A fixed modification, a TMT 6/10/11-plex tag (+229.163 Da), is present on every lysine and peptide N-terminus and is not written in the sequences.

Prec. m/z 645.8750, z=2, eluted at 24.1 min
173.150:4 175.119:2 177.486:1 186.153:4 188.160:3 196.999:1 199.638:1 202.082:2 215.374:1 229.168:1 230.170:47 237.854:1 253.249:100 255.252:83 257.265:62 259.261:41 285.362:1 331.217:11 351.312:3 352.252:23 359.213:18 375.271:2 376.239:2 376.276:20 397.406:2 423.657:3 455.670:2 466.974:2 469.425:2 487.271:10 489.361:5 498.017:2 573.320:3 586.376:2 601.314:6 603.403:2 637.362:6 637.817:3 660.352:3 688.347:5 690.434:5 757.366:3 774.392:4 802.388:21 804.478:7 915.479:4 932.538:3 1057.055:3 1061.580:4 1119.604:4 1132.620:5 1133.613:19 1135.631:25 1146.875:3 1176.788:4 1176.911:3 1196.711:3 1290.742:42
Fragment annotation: 376.276 is y1+, 489.361 is y2+, 603.403 is y3+, 690.434 is y4+, 804.478 is y5+, 932.538 is y6+, 359.213 is b1+, 487.271 is b2+, 601.314 is b3+, 688.347 is b4+, 802.388 is b5+, 915.479 is b6+, 586.376 is y3-NH3+, 331.217 is a1+, 573.320 is a3+, 660.352 is a4+, 774.392 is a5+, 637.362 is precursor-NH3++, 1290.742 is precursor+, 230.170 is intact tag
Candidate: EQNSNIK
How sure: 99%
Matched intensity: 34%; Cleavages seen: 6 of 6; Residues whose order the peaks leave open: none

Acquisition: Source species: Lathyrus oleraceus subsp. oleraceus. The sample: material: seed protein isolate. Protein cleavage by trypsin. Analysis was carried out on Q Exactive.